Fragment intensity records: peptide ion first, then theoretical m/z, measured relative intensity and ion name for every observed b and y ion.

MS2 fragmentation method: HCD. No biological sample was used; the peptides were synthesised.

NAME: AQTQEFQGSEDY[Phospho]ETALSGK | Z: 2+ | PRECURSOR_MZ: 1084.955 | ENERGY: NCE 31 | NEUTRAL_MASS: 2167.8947
m/z=1611.657, I=24.00 y14; m/z=1336.530, I=79.00 y12; m/z=1279.509, I=14.00 y11; m/z=1063.434, I=12.00 y9;
m/z=948.407, I=12.00 y8; m/z=576.335, I=14.00 y6; m/z=558.252, I=29.00 b5; m/z=475.287, I=31.01 y5;
m/z=429.209, I=9.00 b4; m/z=404.250, I=38.99 y4; m/z=301.151, I=15.00 b3; m/z=291.166, I=100.00 y3;
m/z=204.134, I=12.00 y2; m/z=200.103, I=52.98 b2
//

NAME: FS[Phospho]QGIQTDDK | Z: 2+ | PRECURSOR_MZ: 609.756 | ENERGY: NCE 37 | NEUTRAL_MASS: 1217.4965
m/z=904.437, I=3.00 y8; m/z=776.378, I=89.01 y7; m/z=719.357, I=25.00 y6; m/z=606.273, I=68.02 y5;
m/z=478.214, I=98.00 y4; m/z=377.167, I=41.99 y3; m/z=315.074, I=7.00 b2; m/z=262.140, I=100.00 y2;
m/z=147.113, I=45.00 y1
//

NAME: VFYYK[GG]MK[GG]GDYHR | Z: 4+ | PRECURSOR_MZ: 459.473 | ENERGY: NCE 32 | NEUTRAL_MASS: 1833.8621
m/z=1262.606, I=2.00 y8; m/z=1020.468, I=42.99 y7; m/z=889.427, I=36.01 y6; m/z=794.870, I=11.00 y10²⁺;
m/z=713.338, I=50.98 y9²⁺; m/z=647.290, I=100.00 y5; m/z=631.807, I=49.00 y8²⁺; m/z=623.308, I=5.00 b8²⁺;
m/z=590.268, I=16.00 y4; m/z=530.249, I=4.00 y10³⁺; m/z=510.738, I=23.00 y7²⁺; m/z=475.895, I=2.00 y9³⁺;
m/z=475.241, I=50.00 y3; m/z=454.217, I=3.00 b9³⁺; m/z=445.217, I=20.00 y6²⁺; m/z=415.874, I=2.00 b8³⁺;
m/z=410.207, I=4.00 b3; m/z=324.148, I=5.00 y5²⁺; m/z=312.178, I=23.00 y2; m/z=247.144, I=24.00 b2;
m/z=238.124, I=20.00 y3²⁺; m/z=175.119, I=37.99 y1; m/z=156.593, I=4.00 y2²⁺
//

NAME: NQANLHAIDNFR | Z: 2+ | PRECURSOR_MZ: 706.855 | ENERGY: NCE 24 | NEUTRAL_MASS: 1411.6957
m/z=1170.601, I=38.45 y10; m/z=1099.564, I=46.14 y9; m/z=985.521, I=30.76 y8; m/z=977.480, I=38.45 b9;
m/z=872.437, I=100.00 y7; m/z=862.453, I=15.38 b8; m/z=749.369, I=23.07 b7; m/z=735.378, I=69.24 y6;
m/z=678.332, I=38.45 b6; m/z=664.341, I=30.76 y5; m/z=649.834, I=15.38 y11²⁺; m/z=585.804, I=53.86 y10²⁺;
m/z=551.257, I=23.07 y4; m/z=550.286, I=15.38 y9²⁺; m/z=541.273, I=38.45 b5; m/z=436.230, I=46.14 y3;
m/z=428.189, I=23.07 b4; m/z=314.146, I=23.07 b3; m/z=243.109, I=53.86 b2
//

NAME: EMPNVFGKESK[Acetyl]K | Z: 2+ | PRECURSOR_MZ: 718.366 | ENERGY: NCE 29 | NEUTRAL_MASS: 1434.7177
m/z=1175.642, I=16.00 y10; m/z=1078.589, I=3.00 y9; m/z=964.546, I=6.00 y8; m/z=865.478, I=21.00 y7;
m/z=661.388, I=2.00 y5; m/z=653.845, I=6.00 y11²⁺; m/z=588.325, I=100.00 y10²⁺; m/z=539.798, I=2.00 y9²⁺;
m/z=533.293, I=2.00 y4; m/z=404.250, I=3.00 y3; m/z=317.218, I=2.00 y2; m/z=261.090, I=3.00 b2;
m/z=147.113, I=4.00 y1
//

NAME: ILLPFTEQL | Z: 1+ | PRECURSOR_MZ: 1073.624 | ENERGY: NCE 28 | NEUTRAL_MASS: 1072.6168
m/z=942.529, I=6.00 b8; m/z=847.456, I=21.00 y7; m/z=814.471, I=5.00 b7; m/z=734.372, I=100.00 y6;
m/z=685.428, I=4.00 b6; m/z=637.319, I=2.00 y5; m/z=584.381, I=3.00 b5; m/z=490.251, I=5.00 y4;
m/z=437.312, I=2.00 b4; m/z=389.203, I=2.00 y3; m/z=340.259, I=3.00 b3; m/z=260.160, I=5.00 y2;
m/z=227.175, I=7.00 b2
//

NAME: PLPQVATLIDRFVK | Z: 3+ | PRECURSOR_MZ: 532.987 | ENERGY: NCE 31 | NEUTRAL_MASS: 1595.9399
m/z=1289.758, I=2.00 y11; m/z=1161.699, I=15.00 y10; m/z=1062.631, I=17.00 y9; m/z=991.594, I=13.00 y8;
m/z=890.546, I=8.00 y7; m/z=777.462, I=11.00 y6; m/z=750.451, I=4.00 y13²⁺; m/z=693.909, I=100.00 y12²⁺;
m/z=676.390, I=5.00 b12²⁺; m/z=664.378, I=8.00 y5; m/z=645.382, I=10.00 y11²⁺; m/z=581.353, I=13.00 y10²⁺;
m/z=549.351, I=7.00 y4; m/z=535.324, I=2.00 b5; m/z=531.819, I=4.00 y9²⁺; m/z=496.300, I=2.00 y8²⁺;
m/z=436.255, I=2.00 b4; m/z=389.235, I=2.00 y6²⁺; m/z=275.179, I=2.00 y4²⁺; m/z=246.181, I=2.00 y2;
m/z=211.144, I=21.00 b2; m/z=147.113, I=6.00 y1
//

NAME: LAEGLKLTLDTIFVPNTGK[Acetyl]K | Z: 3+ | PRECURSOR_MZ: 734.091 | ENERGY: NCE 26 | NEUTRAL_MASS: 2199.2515
m/z=1514.883, I=3.00 b14; m/z=1415.814, I=5.00 b13; m/z=1268.746, I=11.00 b12; m/z=1155.662, I=25.00 b11;
m/z=1054.614, I=6.00 b10; m/z=1045.604, I=2.00 y9; m/z=939.587, I=3.00 b9; m/z=932.520, I=46.00 y8;
m/z=826.503, I=2.00 b8; m/z=785.452, I=24.00 y7; m/z=725.456, I=2.00 b7; m/z=708.411, I=6.00 b13²⁺;
m/z=686.383, I=100.00 y6; m/z=634.877, I=7.00 b12²⁺; m/z=612.372, I=2.00 b6; m/z=589.330, I=3.00 y5;
m/z=578.335, I=24.00 b11²⁺; m/z=527.811, I=2.00 b10²⁺; m/z=484.277, I=3.00 b5; m/z=475.287, I=3.00 y4;
m/z=393.229, I=5.00 y7²⁺; m/z=374.240, I=1.00 y3; m/z=343.695, I=25.00 y6²⁺; m/z=185.128, I=4.00 b2;
m/z=147.113, I=1.00 y1
//

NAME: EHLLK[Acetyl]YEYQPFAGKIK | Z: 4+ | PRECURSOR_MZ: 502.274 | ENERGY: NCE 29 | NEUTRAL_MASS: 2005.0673
m/z=1118.552, I=1.00 b8; m/z=1051.594, I=7.00 y9; m/z=955.488, I=7.00 b7; m/z=888.530, I=5.00 y8;
m/z=826.446, I=11.00 b6; m/z=760.472, I=100.00 y7; m/z=757.406, I=1.00 y12²⁺; m/z=672.353, I=17.00 y11²⁺;
m/z=663.382, I=48.00 b5; m/z=623.809, I=3.00 b9²⁺; m/z=590.822, I=13.00 y10²⁺; m/z=559.779, I=1.00 b8²⁺;
m/z=526.300, I=10.00 y9²⁺; m/z=516.350, I=30.00 y5; m/z=493.277, I=30.00 b4; m/z=478.248, I=5.00 b7²⁺;
m/z=448.571, I=3.00 y11³⁺; m/z=445.313, I=14.00 y4; m/z=444.769, I=3.00 y8²⁺; m/z=413.727, I=1.00 b6²⁺;
m/z=380.739, I=25.00 y7²⁺; m/z=380.193, I=45.00 b3; m/z=332.195, I=12.00 b5²⁺; m/z=267.109, I=21.00 b2;
m/z=260.197, I=8.00 y2; m/z=147.113, I=12.00 y1
//